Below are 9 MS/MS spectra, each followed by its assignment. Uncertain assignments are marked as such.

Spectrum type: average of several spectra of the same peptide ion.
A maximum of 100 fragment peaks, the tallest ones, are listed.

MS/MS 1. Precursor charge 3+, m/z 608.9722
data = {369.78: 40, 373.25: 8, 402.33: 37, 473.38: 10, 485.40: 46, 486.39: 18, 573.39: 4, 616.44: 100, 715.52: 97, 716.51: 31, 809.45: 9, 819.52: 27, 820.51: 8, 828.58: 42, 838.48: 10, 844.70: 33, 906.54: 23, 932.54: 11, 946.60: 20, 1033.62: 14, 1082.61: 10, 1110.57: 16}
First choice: HGREEEVC[+57.0215]LVVDNLR
Probability: 0.90
Modified residues: carbamidomethylation on C8; Taxon: Zea mays; Order not shown by the fragments: G2-E6, V7-C8, V11-D12, N13-R15
Marked peaks: b6(2+) at 369.78; y3 at 402.33; y5 at 616.44; y6 at 715.52; y6 M+1 at 716.51; a7 at 809.45; b7-18 at 819.52; b7-18 M+1 at 820.51; y7 at 828.58; y14(2+) at 844.70; a9 at 1082.61; b9 at 1110.57

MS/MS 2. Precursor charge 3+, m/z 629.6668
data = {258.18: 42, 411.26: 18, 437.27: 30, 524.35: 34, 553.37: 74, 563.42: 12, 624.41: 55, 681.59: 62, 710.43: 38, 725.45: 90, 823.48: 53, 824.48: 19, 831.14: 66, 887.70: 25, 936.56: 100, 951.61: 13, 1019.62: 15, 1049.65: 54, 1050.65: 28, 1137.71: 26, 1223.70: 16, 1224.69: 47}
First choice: IIDAIHSGELLTAN[+0.9840]YQK
Probability: 0.55
Other contenders: IIDAIHSGELLTANYQ[+0.9840]K, 0.45
Taxon: Zea mays
Marked peaks for the first candidate: y4 at 553.37; y5 at 624.41; y12(2+) at 681.59; y6 at 725.45; y15(2+) at 831.14; y16(2+) at 887.70; b9 at 936.56; y8 at 951.61; b10 at 1049.65; b10 M+1 at 1050.65; y10 at 1137.71; y11 at 1224.69

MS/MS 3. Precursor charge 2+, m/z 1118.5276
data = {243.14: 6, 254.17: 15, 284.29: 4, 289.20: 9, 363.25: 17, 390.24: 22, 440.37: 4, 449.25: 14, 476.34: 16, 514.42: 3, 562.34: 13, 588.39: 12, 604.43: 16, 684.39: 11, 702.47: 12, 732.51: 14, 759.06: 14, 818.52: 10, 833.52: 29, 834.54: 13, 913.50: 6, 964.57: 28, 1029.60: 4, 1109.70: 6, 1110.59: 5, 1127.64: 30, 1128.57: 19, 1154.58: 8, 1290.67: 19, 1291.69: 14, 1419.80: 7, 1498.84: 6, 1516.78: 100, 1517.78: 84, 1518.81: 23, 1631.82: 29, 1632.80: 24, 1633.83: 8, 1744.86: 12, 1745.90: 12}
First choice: GTLGYLDPEYYMTQQLSEK
Probability: 0.99
Modified residues: none; Order not shown by the fragments: G1-Y5, S17-K19
Marked peaks: b3-18 at 254.17; y3 at 363.25; y4 at 476.34; b6-17 at 588.39; y5 at 604.43; b7-18 at 702.47; y6 at 732.51; y12(2+) at 759.06; y7 at 833.52; y7 M+1 at 834.54; y8 at 964.57; y9 at 1127.64; y9 M+1 at 1128.57; y10 at 1290.67; y10 M+1 at 1291.69; y11 at 1419.80; y12-18 at 1498.84; y12 at 1516.78; y12 M+1 at 1517.78; y13 at 1631.82; y14 at 1744.86; y14 M+1 at 1745.90

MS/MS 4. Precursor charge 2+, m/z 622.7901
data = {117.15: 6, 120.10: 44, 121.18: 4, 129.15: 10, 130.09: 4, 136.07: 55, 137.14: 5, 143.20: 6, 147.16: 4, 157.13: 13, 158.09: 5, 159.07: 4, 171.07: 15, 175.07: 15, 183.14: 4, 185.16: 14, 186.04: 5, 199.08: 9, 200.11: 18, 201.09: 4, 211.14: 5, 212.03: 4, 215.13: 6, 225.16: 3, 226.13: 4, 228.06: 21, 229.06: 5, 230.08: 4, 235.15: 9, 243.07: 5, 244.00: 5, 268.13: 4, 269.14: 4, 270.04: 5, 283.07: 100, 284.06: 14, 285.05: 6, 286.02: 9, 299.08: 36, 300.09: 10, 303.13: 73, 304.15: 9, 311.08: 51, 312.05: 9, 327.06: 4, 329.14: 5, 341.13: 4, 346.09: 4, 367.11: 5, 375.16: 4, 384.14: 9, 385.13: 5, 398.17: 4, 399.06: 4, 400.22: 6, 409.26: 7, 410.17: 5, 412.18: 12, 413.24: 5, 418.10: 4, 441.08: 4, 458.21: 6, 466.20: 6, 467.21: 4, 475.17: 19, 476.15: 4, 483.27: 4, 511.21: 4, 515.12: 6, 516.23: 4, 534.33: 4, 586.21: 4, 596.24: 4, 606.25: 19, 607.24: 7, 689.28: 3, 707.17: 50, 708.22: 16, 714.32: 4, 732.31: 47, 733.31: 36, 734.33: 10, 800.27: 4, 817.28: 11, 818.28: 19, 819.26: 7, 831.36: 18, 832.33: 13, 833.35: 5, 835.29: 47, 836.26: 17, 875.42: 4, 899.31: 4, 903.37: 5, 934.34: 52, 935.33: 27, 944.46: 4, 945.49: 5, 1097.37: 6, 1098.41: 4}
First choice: FYVQTMGDQR
Probability: 0.99
Modified residues: none; Order not shown by the fragments: none
Marked peaks: Y immonium at 136.07; y1-18 at 157.13; y1 at 175.07; a2 at 283.07; y2-17 at 286.02; y2 at 303.13; b2 at 311.08; y3-18 at 400.22; b3 at 410.17; y3 at 418.10; y4-17 at 458.21; y4 at 475.17; y4 M+1 at 476.15; y5 at 606.25; y5 M+1 at 607.24; y6-18 at 689.28; y6 at 707.17; y6 M+1 at 708.22; y7-18 at 817.28; y7-17 at 818.28; y7-17 M+1 at 819.26; y7 at 835.29; y7 M+1 at 836.26; y8 at 934.34; y8 M+1 at 935.33; y9 at 1097.37; y9 M+1 at 1098.41

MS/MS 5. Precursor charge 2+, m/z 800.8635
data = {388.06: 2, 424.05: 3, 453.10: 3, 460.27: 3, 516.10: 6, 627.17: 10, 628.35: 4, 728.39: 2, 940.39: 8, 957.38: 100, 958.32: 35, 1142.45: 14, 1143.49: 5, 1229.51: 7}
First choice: GAENSGQPNTGSQEPK
Probability: 0.90
Modified residues: none; Order not shown by the fragments: G1-N4, P8-K16
Marked peaks: b6 at 516.10; b7-17 at 627.17; y9-17 at 940.39; y9 at 957.38; y9 M+1 at 958.32; y11 at 1142.45; y11 M+1 at 1143.49; y12 at 1229.51

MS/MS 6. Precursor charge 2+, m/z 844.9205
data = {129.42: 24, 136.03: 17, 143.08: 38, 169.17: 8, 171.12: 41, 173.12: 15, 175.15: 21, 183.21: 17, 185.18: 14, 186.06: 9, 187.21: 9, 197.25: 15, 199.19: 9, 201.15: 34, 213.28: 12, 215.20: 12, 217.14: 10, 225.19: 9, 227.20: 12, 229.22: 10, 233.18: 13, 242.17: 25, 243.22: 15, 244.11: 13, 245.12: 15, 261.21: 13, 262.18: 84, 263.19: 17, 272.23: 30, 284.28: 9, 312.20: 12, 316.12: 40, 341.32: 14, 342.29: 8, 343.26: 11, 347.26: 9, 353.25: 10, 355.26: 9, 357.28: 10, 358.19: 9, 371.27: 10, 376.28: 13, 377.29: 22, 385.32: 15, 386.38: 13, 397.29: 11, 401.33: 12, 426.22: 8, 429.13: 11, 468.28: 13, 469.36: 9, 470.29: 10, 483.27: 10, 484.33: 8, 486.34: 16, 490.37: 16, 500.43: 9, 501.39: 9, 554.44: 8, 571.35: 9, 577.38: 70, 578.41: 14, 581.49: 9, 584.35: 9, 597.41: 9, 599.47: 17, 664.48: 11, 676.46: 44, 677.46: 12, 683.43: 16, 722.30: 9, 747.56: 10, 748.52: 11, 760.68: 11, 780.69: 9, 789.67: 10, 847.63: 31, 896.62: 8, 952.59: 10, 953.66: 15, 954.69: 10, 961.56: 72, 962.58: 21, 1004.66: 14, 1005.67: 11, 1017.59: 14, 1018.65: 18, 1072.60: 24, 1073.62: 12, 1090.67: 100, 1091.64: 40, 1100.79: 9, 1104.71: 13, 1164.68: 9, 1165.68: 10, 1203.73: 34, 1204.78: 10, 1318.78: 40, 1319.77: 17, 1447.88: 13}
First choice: GLAEDIEN[+0.9840]GLVSLDSR
Probability: 0.99
Modified residues: deamidation on N8; Order not shown by the fragments: G1-L2, N8-G9
Marked peaks: a2 at 143.08; b2 at 171.12; y1 at 175.15; b3 at 242.17; y2 at 262.18; a4 at 343.26; b4-18 at 353.25; b4 at 371.27; y3 at 377.29; b5-18 at 468.28; b5 at 486.34; y4 at 490.37; a6 at 571.35; y5 at 577.38; y5 M+1 at 578.41; b6 at 599.47; y6 at 676.46; y6 M+1 at 677.46; y7 at 789.67; y9 at 961.56; y9 M+1 at 962.58; y10-18 at 1072.60; y10 at 1090.67; y10 M+1 at 1091.64; y11 at 1203.73; y11 M+1 at 1204.78; y12 at 1318.78; y12 M+1 at 1319.77; y13 at 1447.88

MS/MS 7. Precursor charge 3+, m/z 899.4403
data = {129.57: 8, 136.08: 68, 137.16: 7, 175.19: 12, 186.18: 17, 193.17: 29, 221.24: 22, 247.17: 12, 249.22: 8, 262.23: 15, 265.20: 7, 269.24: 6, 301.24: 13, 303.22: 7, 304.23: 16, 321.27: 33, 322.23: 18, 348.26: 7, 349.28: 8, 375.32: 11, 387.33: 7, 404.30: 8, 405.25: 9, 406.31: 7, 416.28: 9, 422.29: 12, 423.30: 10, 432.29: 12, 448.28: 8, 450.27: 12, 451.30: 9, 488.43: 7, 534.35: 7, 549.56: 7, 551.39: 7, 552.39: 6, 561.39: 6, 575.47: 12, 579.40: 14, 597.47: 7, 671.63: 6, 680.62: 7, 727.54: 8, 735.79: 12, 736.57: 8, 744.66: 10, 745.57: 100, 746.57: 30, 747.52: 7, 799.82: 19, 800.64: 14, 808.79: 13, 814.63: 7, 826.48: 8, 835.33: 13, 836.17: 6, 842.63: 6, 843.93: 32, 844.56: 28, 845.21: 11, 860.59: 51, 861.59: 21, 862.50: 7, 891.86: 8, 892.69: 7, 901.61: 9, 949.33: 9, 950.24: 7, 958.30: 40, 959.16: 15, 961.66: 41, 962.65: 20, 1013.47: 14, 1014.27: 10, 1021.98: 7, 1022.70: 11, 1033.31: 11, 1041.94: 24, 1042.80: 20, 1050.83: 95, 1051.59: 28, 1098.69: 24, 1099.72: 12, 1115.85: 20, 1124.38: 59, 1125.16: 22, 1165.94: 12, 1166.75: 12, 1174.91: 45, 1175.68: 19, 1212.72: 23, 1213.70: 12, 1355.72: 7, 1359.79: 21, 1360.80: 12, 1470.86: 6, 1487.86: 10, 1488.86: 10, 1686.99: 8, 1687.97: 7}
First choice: GAGYTFGQDIAQQFNHTN[+0.9840]GLSLISR
Probability: 0.99
Modified residues: deamidation on N18; Order not shown by the fragments: G1-G3, D9-I10, G19-L20
Marked peaks: Y immonium at 136.08; y1 at 175.19; b3 at 186.18; y2 at 262.23; a4 at 321.27; b4 at 349.28; y3 at 375.32; a5 at 422.29; b5-18 at 432.29; b5 at 450.27; y4 at 488.43; y5 at 575.47; b6-18 at 579.40; b6 at 597.47; y12(2+) at 680.62; y7-18 at 727.54; y13(2+) at 744.66; y7 at 745.57; y7 M+1 at 746.57; y14(2+) at 808.79; y8-18 at 842.63; y15(2+) at 843.93; y8 at 860.59; y8 M+1 at 861.59; y17(2+) at 958.30; y9 at 961.66; y9 M+1 at 962.65; y18(2+) at 1021.98; y19(2+) at 1050.83; y10 at 1098.69; y10 M+1 at 1099.72; y20(2+) at 1124.38; y21(2+) at 1174.91; y11 at 1212.72; y11 M+1 at 1213.70; y12 at 1359.79; y12 M+1 at 1360.80; y13-17 at 1470.86; y13 at 1487.86; y13 M+1 at 1488.86; y15 at 1686.99; y15 M+1 at 1687.97

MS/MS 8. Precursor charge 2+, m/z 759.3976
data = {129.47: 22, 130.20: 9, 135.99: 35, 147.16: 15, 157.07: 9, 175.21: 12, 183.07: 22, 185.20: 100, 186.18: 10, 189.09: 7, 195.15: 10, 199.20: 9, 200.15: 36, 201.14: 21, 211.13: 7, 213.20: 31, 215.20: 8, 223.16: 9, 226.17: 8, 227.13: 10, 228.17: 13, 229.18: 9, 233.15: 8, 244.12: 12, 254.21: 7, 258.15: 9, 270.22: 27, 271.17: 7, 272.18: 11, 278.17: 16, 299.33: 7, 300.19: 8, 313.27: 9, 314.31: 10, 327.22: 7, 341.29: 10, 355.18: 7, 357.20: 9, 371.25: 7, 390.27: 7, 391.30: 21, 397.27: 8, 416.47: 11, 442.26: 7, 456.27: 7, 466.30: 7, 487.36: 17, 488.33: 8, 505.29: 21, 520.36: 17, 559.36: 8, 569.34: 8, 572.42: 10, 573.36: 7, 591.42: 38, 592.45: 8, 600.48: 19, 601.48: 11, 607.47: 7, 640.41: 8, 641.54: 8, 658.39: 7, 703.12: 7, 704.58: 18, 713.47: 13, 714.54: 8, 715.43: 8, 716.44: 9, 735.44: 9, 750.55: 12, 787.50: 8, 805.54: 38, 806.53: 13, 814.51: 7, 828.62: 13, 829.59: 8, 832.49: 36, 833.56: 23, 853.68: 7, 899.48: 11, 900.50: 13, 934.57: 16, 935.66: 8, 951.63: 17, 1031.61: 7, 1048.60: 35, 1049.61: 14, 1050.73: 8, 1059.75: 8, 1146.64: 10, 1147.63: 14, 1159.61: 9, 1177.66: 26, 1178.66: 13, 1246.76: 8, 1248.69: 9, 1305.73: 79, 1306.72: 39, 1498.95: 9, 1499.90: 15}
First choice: IVGAENETIAELMK
Probability: 0.99
Modified residues: none; Order not shown by the fragments: none
Marked peaks: y1-17 at 130.20; y1 at 147.16; a2 at 185.20; b2-18 at 195.15; b2 at 213.20; b3 at 270.22; y2 at 278.17; a4 at 313.27; b4 at 341.29; y3 at 391.30; a5 at 442.26; y4 at 520.36; y5 at 591.42; y5 M+1 at 592.45; y13(2+) at 703.12; y6 at 704.58; b7 at 713.47; b7 M+1 at 714.54; p-18(2+) at 750.55; y7-18 at 787.50; y7 at 805.54; y7 M+1 at 806.53; b8 at 814.51; y8 at 934.57; y8 M+1 at 935.66; y9-17 at 1031.61; y9 at 1048.60; y9 M+1 at 1049.61; y10-18 at 1159.61; y10 at 1177.66; y10 M+1 at 1178.66; y11 at 1248.69; y12 at 1305.73; y12 M+1 at 1306.72

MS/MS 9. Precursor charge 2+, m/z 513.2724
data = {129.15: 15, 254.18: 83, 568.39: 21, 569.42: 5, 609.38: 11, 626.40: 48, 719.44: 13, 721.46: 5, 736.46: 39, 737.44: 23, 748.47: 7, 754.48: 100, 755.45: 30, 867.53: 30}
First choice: GTLEGGINHK
Probability: 0.90
Modified residues: none; Order not shown by the fragments: G1-T2, E4-G5, G6-K10
Marked peaks: y1-18 at 129.15; b3-18 at 254.18; y5 at 568.39; y5 M+1 at 569.42; y7 at 754.48; y7 M+1 at 755.45; y8 at 867.53

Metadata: In terms of species, the sample is from Zea mays. These are HCD spectra. The fragment scans are low resolution (about ±0.5 m/z).